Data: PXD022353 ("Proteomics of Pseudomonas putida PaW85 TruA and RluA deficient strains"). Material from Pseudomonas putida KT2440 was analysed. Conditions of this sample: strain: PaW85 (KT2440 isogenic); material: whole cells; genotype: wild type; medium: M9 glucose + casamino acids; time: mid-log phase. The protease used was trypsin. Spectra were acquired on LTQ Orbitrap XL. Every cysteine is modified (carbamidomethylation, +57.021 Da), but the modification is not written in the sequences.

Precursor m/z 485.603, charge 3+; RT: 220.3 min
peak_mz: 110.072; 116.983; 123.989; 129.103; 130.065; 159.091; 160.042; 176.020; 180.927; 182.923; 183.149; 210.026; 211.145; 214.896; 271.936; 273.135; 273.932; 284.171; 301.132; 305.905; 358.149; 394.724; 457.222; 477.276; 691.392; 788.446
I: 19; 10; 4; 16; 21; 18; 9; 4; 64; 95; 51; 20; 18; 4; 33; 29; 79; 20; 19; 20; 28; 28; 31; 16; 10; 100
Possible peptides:
#1 NWGVPIPFFLHK: 0.99
Mods: none
Formula: C74H103N17O14
Calculated mass: 1453.7870 Da
Bond coverage: 6 of 11
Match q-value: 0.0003
Taxon: Pseudomonas putida
Peak identities: 284.171 [y2] | 691.392 [y5] | 788.446 [y6] | 394.724 [y6(2+)] | 301.132 [b2] | 358.149 [b3] | 457.222 [b4] | 129.103 [y1-H2O] | 273.135 [a2] | 110.072 [imm. H] | 159.091 [imm. W]